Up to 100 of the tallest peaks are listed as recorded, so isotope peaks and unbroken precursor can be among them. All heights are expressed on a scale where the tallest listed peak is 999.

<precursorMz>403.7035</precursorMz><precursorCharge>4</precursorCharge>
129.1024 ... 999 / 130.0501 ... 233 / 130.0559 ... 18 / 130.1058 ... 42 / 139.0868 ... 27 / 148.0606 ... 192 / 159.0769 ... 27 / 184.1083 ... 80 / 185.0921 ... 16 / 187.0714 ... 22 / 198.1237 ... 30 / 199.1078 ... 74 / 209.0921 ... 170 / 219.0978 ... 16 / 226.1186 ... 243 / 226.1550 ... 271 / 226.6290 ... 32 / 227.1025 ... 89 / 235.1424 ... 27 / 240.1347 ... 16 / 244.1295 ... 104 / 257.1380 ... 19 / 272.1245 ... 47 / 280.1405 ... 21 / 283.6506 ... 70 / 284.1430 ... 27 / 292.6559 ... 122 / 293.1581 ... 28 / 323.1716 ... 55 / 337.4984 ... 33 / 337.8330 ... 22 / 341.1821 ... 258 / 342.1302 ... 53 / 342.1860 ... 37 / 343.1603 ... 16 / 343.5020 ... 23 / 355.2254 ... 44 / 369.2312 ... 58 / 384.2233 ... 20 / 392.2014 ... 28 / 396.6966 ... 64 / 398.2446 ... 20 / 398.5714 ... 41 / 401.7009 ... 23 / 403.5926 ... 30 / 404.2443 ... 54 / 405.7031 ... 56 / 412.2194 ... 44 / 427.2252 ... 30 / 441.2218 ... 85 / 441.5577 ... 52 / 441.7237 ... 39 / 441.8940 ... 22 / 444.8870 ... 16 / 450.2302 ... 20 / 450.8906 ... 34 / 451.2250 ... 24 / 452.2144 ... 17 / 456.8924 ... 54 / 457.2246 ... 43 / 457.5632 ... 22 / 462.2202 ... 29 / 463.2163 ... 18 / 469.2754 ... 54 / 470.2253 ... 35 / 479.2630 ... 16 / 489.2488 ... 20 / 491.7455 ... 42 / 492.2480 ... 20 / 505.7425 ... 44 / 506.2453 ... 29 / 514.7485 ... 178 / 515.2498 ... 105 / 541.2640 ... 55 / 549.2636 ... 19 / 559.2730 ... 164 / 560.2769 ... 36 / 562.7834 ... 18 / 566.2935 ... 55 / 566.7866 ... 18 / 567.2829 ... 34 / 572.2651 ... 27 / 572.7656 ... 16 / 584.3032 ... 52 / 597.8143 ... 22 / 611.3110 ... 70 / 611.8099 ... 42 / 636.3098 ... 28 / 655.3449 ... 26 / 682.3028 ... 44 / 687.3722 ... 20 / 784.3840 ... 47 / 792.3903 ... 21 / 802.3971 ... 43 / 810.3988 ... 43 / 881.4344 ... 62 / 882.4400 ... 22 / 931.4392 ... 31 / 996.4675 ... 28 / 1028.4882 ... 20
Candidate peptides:
#1 DKPKDPEDKPKDAE (0.95)
Modified residues: none
Cleavages seen: 11 of 13
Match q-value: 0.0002
Protein match: La-related protein 1-like (LOC113508673, A0A7E5X2W4)
Neutral mass: 1610.785 Da
Stretches of unproven order: D1-K2, K11-D12
Peak identities: 130.0501 y(1)-H2O; 148.0606 y(1); 159.0769 DA-CO internal; 187.0714 DA internal; 219.0978 y(2); 226.1186 b(2)-H2O; 226.1550 KP internal; 226.6290 b(4)-NH3^2; 227.1025 b(2)-NH3; 235.1424 b(4)^2; 244.1295 b(2); 280.1405 y(5)^2; 283.6506 b(5)-H2O^2; 284.1430 b(5)-NH3^2; 292.6559 b(5)^2; 293.1581 b(5)^2+i; 323.1716 b(3)-H2O; 341.1821 b(3); 342.1302 DPE internal; 342.1860 b(3)+i; 343.5020 y(9)^3; 396.6966 b(7)-H2O^2; 401.7009 y(7)^2; 405.7031 b(7)^2; 412.2194 PKDA internal; 456.8924 y(12)^3; 457.2246 y(12)^3+i; 457.5632 y(12)^3+2i; 462.2202 y(4); 463.2163 b(8)^2; 469.2754 b(4); 470.2253 KDPE internal; 505.7425 y(9)-H2O^2; 506.2453 y(9)-H2O^2+i; 514.7485 y(9)^2; 515.2498 y(9)^2+i; 541.2640 y(5)-H2O; 559.2730 y(5); 560.2769 y(5)+i; 566.2935 b(5)-H2O; 566.7866 b(10)-H2O^2; 567.2829 b(5)-NH3; 572.2651 y(10)^2; 572.7656 y(10)^2+i; 584.3032 b(5); 636.3098 y(11)^2; 682.3028 PKDPED internal; 687.3722 y(6); 784.3840 y(7)-H2O; 792.3903 b(7)-H2O; 802.3971 y(7); 810.3988 b(7); 931.4392 y(8); 1028.4882 y(9)

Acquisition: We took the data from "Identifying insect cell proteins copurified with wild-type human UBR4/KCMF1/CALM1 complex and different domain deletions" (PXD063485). Species: Trichoplusia ni. Recorded for this sample: strain: High Five cells; material: purified recombinant human UBR4/KCMF1/CALM1 complex with copurified insect proteins; extract: HisTrap affinity and size-exclusion purification. The enzyme used for digestion was Asp-N. Recorded with HCD fragmentation (instrument: Orbitrap Exploris 480).